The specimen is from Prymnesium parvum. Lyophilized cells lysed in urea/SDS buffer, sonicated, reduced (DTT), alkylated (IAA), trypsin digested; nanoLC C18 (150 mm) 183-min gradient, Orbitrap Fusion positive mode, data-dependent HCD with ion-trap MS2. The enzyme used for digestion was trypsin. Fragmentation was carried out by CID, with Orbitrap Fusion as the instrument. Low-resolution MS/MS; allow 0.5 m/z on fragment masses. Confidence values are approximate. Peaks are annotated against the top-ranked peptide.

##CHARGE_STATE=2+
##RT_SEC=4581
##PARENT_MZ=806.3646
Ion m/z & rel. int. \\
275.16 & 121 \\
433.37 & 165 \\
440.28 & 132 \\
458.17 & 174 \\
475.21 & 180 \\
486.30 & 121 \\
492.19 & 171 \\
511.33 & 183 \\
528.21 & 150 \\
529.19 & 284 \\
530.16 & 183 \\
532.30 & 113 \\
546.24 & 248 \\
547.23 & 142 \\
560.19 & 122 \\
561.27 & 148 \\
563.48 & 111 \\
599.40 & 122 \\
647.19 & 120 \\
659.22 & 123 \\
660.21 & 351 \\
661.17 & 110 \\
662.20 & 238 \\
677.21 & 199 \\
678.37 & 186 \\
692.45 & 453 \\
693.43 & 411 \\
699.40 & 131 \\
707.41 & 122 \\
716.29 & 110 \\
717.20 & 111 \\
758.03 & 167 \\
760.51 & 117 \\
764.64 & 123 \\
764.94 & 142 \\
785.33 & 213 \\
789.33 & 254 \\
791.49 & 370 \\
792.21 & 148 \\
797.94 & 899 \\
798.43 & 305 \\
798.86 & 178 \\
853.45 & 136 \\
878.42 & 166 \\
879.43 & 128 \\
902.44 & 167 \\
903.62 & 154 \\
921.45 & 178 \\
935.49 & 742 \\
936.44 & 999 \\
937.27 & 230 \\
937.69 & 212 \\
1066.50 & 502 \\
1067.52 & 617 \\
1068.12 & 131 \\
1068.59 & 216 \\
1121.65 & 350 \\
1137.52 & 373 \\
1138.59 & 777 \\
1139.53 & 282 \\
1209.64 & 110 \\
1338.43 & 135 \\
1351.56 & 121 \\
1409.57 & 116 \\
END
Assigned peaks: 275.16 = y3 +AGK, 433.37 = y5 +SA, 561.27 = y6 +Q, 692.45 = y7 +M, 791.49 = y8 +V, 878.42 = y9 +S, 935.49 = y10 +G, 1066.50 = y11 +M, 1137.52 = y12 +A, 475.21 = b5, 546.24 = b6 +A, 677.21 = b7 +M, 458.17 = b5-NH3, 528.21 = b6-H2O, 529.19 = b6-NH3, 659.22 = b7-H2O, 660.21 = b7-NH3, 716.29 = b8-H2O, 717.20 = b8-NH3, 902.44 = b10-H2O, 661.17 = b7-NH3 13C
Candidate sequences: {"TGMNAAMGSVMQSAAGK": "almost certain"}
Elemental formula: C63H110N20O23S3 | Matched intensity: 34% | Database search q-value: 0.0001 | Protein's organism: Prymnesium parvum | Observed mass: 1610.715 Da | Order not shown by the fragments: T1-A5, S13-A14, A15-K17